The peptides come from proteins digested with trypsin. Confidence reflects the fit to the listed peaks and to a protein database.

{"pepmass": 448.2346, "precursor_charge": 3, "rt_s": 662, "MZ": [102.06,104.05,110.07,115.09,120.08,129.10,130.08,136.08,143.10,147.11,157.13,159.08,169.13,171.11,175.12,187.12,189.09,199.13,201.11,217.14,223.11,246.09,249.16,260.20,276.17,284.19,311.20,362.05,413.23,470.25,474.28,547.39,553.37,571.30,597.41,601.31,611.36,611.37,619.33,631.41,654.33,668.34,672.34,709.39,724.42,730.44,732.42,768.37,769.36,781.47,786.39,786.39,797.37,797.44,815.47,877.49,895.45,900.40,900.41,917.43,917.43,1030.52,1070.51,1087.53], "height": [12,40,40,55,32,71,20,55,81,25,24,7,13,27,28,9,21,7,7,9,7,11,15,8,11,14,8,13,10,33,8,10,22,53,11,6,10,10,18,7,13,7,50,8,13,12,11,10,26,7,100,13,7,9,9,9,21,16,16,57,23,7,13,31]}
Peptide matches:
* AALGLMNTTGHTR	high
Molecular formula: C55H95N19O18S
Calculated monoisotopic mass: 1341.6823 Da
Share of listed intensity explained: 44%
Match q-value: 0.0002
Peak labels: 175.12 = y1 +R, 276.17 = y2 +T, 413.23 = y3 +H, 470.25 = y4 +G, 571.30 = y5 +T, 672.34 = y6 +T, 786.39 = y7 +N, 917.43 = y8 +M, 1087.53 = y10 +GL, 768.37 = y7-H2O, 769.36 = y7-NH3, 900.40 = y8-NH3, 1070.51 = y10-NH3, 654.33 = b7-NH3, 115.09 = a2, 246.09 = int. MN, 104.05 = immonium M, 110.07 = immonium H